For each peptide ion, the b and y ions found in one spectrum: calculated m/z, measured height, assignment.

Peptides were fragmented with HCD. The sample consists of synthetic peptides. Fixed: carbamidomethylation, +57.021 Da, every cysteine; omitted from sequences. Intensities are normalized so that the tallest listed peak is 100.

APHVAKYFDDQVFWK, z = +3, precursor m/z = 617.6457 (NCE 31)
333.192; 100 y2
147.113; 83 y1
480.261; 73 y3
937.441; 55 y7
306.156; 53 b3
841.920; 45 y13^2+
169.097; 40 b2
773.390; 40 y12^2+
822.414; 38 y6
1084.510; 38 y8
723.856; 35 y11^2+
579.329; 30 y4
707.388; 28 y5
405.224; 25 b4
1247.573; 25 y9
688.338; 23 y10^2+
636.804; 20 b11^2+
476.262; 15 b5
686.338; 15 b12^2+
1446.705; 12 y11
515.261; 10 b9^2+
604.357; 10 b6
767.420; 8 b7
384.214; 5 b7^2+
457.748; 5 b8^2+
572.775; 5 b10^2+
759.872; 5 b13^2+
890.446; 5 y14^2+
1272.601; 5 b11
1375.668; 5 y10
542.759; 3 y8^2+
914.488; 3 b8
1029.515; 3 b9
1371.669; 3 b12

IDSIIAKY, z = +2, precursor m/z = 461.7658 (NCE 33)
182.081; 100 y1
310.176; 70 y2
229.118; 50 b2
316.150; 46 b3
381.213; 43 y3
809.440; 36 y7
494.297; 34 y4
694.413; 25 y6
429.234; 23 b4
304.194; 13 y5^2+
607.381; 6 y5

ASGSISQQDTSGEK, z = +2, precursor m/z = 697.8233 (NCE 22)
979.433; 100 y9
618.789; 45 y12^2+
416.214; 41 b5
303.130; 29 b4
764.342; 29 y7
636.284; 23 y6
892.401; 22 y8
662.305; 19 y13^2+
1092.517; 15 y10
420.209; 13 y4
147.113; 12 y1
333.177; 12 y3
521.257; 12 y5
503.246; 10 b6
590.278; 10 y11^2+
631.305; 10 b7
546.762; 8 y10^2+
159.076; 7 b2
759.363; 6 b8
874.390; 6 b9
1248.534; 5 b13
490.220; 4 y9^2+
1236.570; 4 y12
276.155; 3 y2
216.098; 2 b3
975.438; 2 b10
1062.470; 2 b11
1179.549; 2 y11

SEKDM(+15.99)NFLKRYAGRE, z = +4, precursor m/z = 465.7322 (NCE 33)
496.785; 100 y8^2+
440.243; 73 y7^2+
548.616; 58 y13^3+
570.320; 48 y9^2+
627.341; 29 y10^2+
217.082; 22 b2
505.917; 13 y12^3+
595.283; 13 y5
758.372; 13 y12^2+
376.196; 11 y6^2+
380.549; 11 y9^3+
721.282; 9 b6
361.183; 7 y3
460.204; 7 b4
700.859; 7 y11^2+
467.575; 6 y11^3+
591.630; 6 y14^3+
331.526; 5 y8^3+
607.239; 5 b5
633.319; 5 b10^2+
750.369; 5 b12^2+
345.177; 3 b3
148.060; 2 y1
173.092; 2 b3^2+

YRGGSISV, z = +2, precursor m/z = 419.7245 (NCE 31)
205.118; 100 y2
521.247; 89 b5
118.086; 79 y1
634.331; 78 b6
721.363; 49 b7
320.172; 10 b2
361.185; 8 b7^2+
434.215; 4 b4
261.127; 2 b5^2+

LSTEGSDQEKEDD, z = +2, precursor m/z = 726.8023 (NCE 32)
1022.391; 100 y9
506.209; 53 y4
201.123; 40 b2
1151.433; 36 y10
1252.481; 36 y11
1339.513; 31 y12
249.072; 26 y2
635.252; 23 y5
965.369; 23 y8
878.337; 19 y7
134.045; 18 y1
763.310; 17 y6
626.744; 12 y11^2+
1204.533; 8 b11
378.114; 6 y3
431.214; 6 b4
302.171; 5 b3
660.284; 4 b12^2+
576.220; 3 y10^2+
670.260; 3 y12^2+
690.294; 3 b7
511.699; 2 y9^2+

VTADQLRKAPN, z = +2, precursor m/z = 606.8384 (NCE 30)
557.304; 100 y10^2+
585.347; 96 y5
506.780; 73 y9^2+
698.431; 49 y6
1012.553; 43 y9
471.262; 31 y8^2+
201.123; 28 b2
826.489; 24 y7
941.516; 23 y8
413.748; 22 y7^2+
628.330; 15 b6
515.246; 14 b5
1113.601; 9 y10
387.187; 7 b4

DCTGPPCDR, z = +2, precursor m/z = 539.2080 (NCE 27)
701.304; 100 y6
802.351; 97 y7
644.282; 82 y5
276.065; 58 b2
322.645; 23 y5^2+
547.229; 18 y4
175.119; 10 y1
377.113; 10 b3
434.134; 10 b4

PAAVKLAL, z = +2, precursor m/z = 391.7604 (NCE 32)
169.097; 100 b2
240.134; 87 b3
132.102; 69 y1
444.318; 64 y4
203.139; 55 y2
339.203; 51 b4
685.461; 39 y7
614.424; 31 y6
543.386; 20 y5
326.213; 19 b7^2+
467.298; 14 b5
290.694; 13 b6^2+
580.382; 11 b6
316.223; 6 y3
651.419; 5 b7

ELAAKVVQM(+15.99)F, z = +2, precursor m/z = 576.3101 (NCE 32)
313.122; 100 y2
909.486; 97 y8
243.134; 60 b2
166.086; 58 y1
838.449; 40 y7
612.372; 32 b6
767.412; 29 y6
441.180; 28 y3
839.499; 27 b8
711.440; 23 b7
314.171; 21 b3
385.208; 12 b4
540.249; 9 y4
513.303; 8 b5
639.317; 7 y5
1022.570; 4 y9
420.253; 2 b8^2+
986.534; 2 b9

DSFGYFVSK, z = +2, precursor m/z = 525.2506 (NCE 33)
700.366; 100 y6
234.145; 38 y2
847.435; 35 y7
480.282; 25 y4
643.345; 22 y5
333.213; 21 y3
203.066; 19 b2
147.113; 9 y1
424.221; 8 y7^2+
407.156; 3 b4
350.135; 1 b3